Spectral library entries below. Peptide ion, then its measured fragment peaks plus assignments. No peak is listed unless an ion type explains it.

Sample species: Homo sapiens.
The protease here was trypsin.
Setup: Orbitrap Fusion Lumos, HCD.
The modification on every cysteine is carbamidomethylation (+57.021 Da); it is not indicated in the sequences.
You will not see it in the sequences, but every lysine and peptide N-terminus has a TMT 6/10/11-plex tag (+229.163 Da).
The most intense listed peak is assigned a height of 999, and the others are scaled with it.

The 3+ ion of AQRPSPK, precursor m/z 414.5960
112.087	38	R-NH3 immonium
230.170	565	cleaved tag
237.168	99	y2 2+
273.212	54	a1
293.187	126	b3 2+
301.208	230	b1
333.200	31	b4-NH3 2+
341.709	38	b4 2+
376.276	522	y1
429.265	153	b2
471.290	48	y6 2+
473.329	999	y2
543.330	490	y3-NH3
560.361	103	y3
568.340	264	b3-NH3
657.413	230	y4
752.423	63	b5-NH3
ID confidence: almost certain

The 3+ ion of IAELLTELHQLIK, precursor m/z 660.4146
110.071	632	H immonium
223.156	46	internal-LH-CO
230.170	326	cleaved tag
231.098	36	internal-TE
251.151	98	internal-LH
266.125	146	internal-HQ
315.261	60	a1
343.255	115	b1
376.277	711	y1
379.210	105	internal-LHQ
414.293	69	b2
434.285	352	y5 2+
489.361	761	y2
490.827	84	y6 2+
543.336	281	b3
602.445	999	y3
625.373	292	b9 2+
654.413	81	prec-H2O 3+
654.742	299	prec-NH3 3+
656.420	536	b4
680.397	36	b10-H2O 2+
689.402	531	b10 2+
712.489	109	y4-H2O
713.478	271	y4-NH3
730.504	871	y4
745.946	146	b11 2+
769.504	460	b5
802.481	36	b12 2+
818.995	39	y12 2+
852.541	188	b6-H2O
867.564	343	y5
870.551	288	b6
971.596	73	a7
980.642	71	y6
981.585	304	b7-H2O
999.593	883	b7
1084.682	69	a8
1112.677	673	b8
1210.729	36	y8
ID confidence: almost certain

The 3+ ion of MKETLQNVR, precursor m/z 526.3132
158.092	207	y1-NH3
175.119	736	y1
230.170	999	cleaved tag
361.215	122	b1
424.259	98	b3 2+
424.764	103	b3 2+ M+1
465.773	84	b4-H2O 2+
474.784	206	b4 2+
520.640	90	prec-NH3 3+
531.325	122	b5 2+
595.356	311	b6 2+
652.381	260	b7 2+
652.878	297	b7 2+ M+1
730.418	105	y6
ID confidence: almost certain